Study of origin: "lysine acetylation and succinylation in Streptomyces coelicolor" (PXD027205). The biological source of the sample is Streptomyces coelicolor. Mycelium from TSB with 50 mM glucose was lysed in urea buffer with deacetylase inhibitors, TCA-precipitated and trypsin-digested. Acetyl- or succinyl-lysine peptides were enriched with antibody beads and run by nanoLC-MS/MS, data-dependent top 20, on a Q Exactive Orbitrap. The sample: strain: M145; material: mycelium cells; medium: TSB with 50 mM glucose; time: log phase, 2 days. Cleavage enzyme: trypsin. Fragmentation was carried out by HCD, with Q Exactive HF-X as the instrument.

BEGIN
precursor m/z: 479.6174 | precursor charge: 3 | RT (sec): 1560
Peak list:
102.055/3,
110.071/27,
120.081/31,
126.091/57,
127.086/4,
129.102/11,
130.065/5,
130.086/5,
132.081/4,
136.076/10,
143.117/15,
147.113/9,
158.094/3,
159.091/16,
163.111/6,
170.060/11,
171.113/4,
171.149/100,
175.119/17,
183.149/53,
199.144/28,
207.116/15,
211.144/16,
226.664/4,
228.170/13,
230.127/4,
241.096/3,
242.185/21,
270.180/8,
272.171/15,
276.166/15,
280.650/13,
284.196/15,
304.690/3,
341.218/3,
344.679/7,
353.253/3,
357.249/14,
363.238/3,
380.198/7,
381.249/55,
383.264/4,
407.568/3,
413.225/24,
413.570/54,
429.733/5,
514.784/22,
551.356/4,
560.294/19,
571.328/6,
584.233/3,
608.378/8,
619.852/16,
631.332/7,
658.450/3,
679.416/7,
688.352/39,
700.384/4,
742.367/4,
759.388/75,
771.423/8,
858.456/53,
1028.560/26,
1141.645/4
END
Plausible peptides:
  VVPLK[Acetyl]VAGAFHTR (confidence 99%)
PTMs: acetylation on K5
Chemical formula: C67H109N19O16
Mass error: +0.3 ppm
Intensity explained: 83%
From protein: Malonyl CoA-acyl carrier protein transacylase (fabD, Q7AKN9)
Location: 191-203
Organism: Streptomyces coelicolor
Order not fixed by the main ion series: none
Annotated peaks:
mz,ion
110.071,imm H
120.081,imm F
126.091,imm K(ac)-NH3
143.117,imm K(ac)
158.094,y1-NH3
171.113,internal VA
171.149,a2
175.119,y1
183.149,internal PL-CO
199.144,b2
207.116,y3^2
211.144,internal PL
242.185,internal K[Acetyl]V-CO
270.180,internal K[Acetyl]V
276.166,y2
280.650,y4^2
284.196,internal LK[Acetyl]
341.218,internal K[Acetyl]VA
344.679,y6^2
380.198,y7^2
381.249,internal PLK[Acetyl]
383.264,internal LK[Acetyl]V
413.225,y3
413.570,y11^3
429.733,y8^2
514.784,y9^2
551.356,internal PLK[Acetyl]VA
560.294,y4
571.328,y10^2
608.378,internal PLK[Acetyl]VAG
619.852,y11^2
631.332,y5
688.352,y6
742.367,y7-NH3
759.388,y7
858.456,y8
1028.560,y9
1141.645,y10